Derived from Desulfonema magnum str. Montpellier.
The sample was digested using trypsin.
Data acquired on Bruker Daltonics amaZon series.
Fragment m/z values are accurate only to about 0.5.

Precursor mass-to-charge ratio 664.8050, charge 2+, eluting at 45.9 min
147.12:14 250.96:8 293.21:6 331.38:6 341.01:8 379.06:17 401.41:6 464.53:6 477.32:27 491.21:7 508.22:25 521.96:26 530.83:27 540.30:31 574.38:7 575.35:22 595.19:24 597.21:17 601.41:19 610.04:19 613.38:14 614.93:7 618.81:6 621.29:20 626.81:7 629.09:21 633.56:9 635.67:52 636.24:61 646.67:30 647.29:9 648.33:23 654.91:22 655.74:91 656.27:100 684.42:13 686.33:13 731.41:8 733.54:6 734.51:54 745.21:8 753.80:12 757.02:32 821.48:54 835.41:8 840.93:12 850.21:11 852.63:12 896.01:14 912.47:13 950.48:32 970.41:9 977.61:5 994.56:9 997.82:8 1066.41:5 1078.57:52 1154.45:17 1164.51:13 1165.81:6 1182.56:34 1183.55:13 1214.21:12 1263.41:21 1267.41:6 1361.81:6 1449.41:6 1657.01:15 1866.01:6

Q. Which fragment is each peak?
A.
ion	m/z
y1 +K	147.12
y4 +C(+57.02)GI	477.32
y7 +GTV	734.51
y8 +S	821.48
y9 +E	950.48
y10 +Q	1078.57
y11++ +Y	621.29
b3 +SYQ	379.06
b4 +E	508.22
b5 +S	595.19
b11	1182.56
y10-H2O++	530.83
b4-NH3	491.21
b8-NH3	835.41
b9-H2O	994.56
b11-H2O	1164.51
prec-H2O++	656.27
b11 isotope	1183.55

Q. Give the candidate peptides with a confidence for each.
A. SYQESGTVC(+57.02)GIK [near certain]

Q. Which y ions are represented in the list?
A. y1, y4, y7, y8, y9, y10 and y11.